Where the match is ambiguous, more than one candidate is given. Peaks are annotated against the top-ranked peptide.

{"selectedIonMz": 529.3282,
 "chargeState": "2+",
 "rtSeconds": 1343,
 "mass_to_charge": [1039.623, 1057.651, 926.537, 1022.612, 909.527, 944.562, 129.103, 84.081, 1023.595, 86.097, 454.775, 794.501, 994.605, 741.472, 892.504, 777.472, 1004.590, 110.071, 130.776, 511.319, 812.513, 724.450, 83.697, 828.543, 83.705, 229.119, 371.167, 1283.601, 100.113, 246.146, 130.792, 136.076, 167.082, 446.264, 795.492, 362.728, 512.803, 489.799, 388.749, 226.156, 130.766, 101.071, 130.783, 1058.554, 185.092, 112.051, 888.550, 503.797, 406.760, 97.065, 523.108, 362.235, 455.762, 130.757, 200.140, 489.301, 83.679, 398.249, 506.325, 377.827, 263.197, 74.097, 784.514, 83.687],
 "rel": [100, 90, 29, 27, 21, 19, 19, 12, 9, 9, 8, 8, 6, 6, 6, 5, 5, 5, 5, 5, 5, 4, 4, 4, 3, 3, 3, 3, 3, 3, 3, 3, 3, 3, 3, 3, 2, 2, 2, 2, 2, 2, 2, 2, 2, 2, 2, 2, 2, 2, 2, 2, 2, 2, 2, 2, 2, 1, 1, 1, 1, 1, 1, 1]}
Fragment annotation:
246.146: y2 +NL
828.543: y7
741.472: b6
812.513: b7 +A
406.760: b7++
229.119: y2-NH3
724.450: b6-NH3
362.235: b6-H2O++
362.728: b6-NH3++
794.501: b7-H2O
795.492: b7-NH3
398.249: b7-NH3++
909.527: b8-NH3
454.775: b8-H2O++
101.071: a1
784.514: a7
1057.651: p
84.081: Imm-K-NH3
86.097: Imm-L/I
Proposed peptide: QTKRVKANL [0.99]
Modified residues: none; Molecular formula: C45H84N16O13; Precursor error: +1.4 ppm; Bond coverage: 3 of 8; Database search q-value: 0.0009; Protein: Myosin-9 (MYH9, P35579); Observed mass: 1056.642 Da

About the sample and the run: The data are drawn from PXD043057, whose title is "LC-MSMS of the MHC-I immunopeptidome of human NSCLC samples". Species sampled: Homo sapiens. The sample: material: lung tumor tissue; clinical group: non-small cell lung carcinoma; extract: MHC class I immunoprecipitation (W6/32), eluted peptides. Digestion enzyme: none used. Mass spectrometer: orbitrap.